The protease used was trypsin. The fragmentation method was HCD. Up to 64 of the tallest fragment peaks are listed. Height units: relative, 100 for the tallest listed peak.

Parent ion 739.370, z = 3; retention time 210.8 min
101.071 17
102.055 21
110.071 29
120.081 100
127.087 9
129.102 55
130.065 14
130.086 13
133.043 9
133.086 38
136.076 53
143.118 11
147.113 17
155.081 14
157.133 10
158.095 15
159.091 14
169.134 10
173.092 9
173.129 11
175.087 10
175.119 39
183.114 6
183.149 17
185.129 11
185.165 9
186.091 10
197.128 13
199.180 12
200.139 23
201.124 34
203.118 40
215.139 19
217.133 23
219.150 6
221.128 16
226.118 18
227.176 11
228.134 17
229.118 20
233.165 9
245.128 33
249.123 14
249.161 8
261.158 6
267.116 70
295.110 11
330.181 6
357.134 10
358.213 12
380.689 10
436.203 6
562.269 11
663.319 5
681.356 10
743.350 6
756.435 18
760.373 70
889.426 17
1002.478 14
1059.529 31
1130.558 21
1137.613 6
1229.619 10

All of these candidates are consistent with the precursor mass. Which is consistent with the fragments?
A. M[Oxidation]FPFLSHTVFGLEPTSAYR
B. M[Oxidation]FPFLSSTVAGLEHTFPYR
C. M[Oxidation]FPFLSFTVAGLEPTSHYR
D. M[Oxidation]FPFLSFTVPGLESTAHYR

The answer is C, M[Oxidation]FPFLSFTVAGLEPTSHYR. In terms of matched b and y ions, the counts are 2 for A, 2 for B, 10 for C and 4 for D.

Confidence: 99%
Ion assignments: 102.055 E immonium, 110.071 H immonium, 120.081 F immonium, 136.076 Y immonium, 158.095 y1-NH3, 173.129 LS-CO internal, 175.119 y1, 183.114 LS-H2O internal, 201.124 LS internal, 217.133 FP-CO internal, 221.128 FT-CO internal, 228.134 VAG internal, 233.165 FL-CO internal, 245.128 FP internal, 249.123 FT internal, 261.158 FL internal, 267.116 a2, 295.110 b2, 358.213 PFL internal, 380.689 y6++, 436.203 y7-H2O++, 562.269 y4, 663.319 y5, 743.350 y6-NH3, 760.373 y6, 889.426 y7, 1059.529 y9, 1130.558 y10, 1229.619 y11